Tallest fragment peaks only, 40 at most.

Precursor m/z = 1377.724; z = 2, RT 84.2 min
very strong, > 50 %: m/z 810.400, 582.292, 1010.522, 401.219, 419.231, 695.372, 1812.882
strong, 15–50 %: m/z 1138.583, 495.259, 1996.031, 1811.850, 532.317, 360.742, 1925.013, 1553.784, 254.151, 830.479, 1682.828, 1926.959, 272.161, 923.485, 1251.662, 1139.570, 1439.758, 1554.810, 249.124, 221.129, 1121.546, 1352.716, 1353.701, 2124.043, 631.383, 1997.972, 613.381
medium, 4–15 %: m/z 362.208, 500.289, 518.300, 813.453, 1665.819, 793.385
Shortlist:
* GITFIVQALEENSTLQSIDLSSNFK, 0.99
Modifications: none; Molecular formula: C122H196N30O42; Calculated monoisotopic mass: 2753.4123 Da; Share of listed intensity explained: 76%; From protein: Leucine-rich repeat-containing protein (DDB_G0293920, Q54B43); Species: Dictyostelium discoideum
Ions assigned: 495.259 is y4+; 582.292 is y5+; 695.372 is y6+; 810.400 is y7+; 923.485 is y8+; 1010.522 is y9+; 1138.583 is y10+; 1251.662 is y11+; 1352.716 is y12+; 1439.758 is y13+; 1553.784 is y14+; 1682.828 is y15+; 1811.850 is y16+; 2124.043 is y19+; 272.161 is b3+; 419.231 is b4+; 532.317 is b5+; 631.383 is b6+; 830.479 is b8+; 793.385 is y7-NH3+; 1121.546 is y10-NH3+; 1665.819 is y15-NH3+; 254.151 is b3-H2O+; 401.219 is b4-H2O+; 613.381 is b6-H2O+; 813.453 is b8-NH3+; 221.129 is internal TF-CO; 249.124 is internal TF; 362.208 is internal ITF

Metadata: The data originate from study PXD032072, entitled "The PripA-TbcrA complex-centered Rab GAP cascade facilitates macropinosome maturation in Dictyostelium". Origin (species): Dictyostelium discoideum. The proteins were cleaved with trypsin. Data were collected with HCD fragmentation on Q Exactive.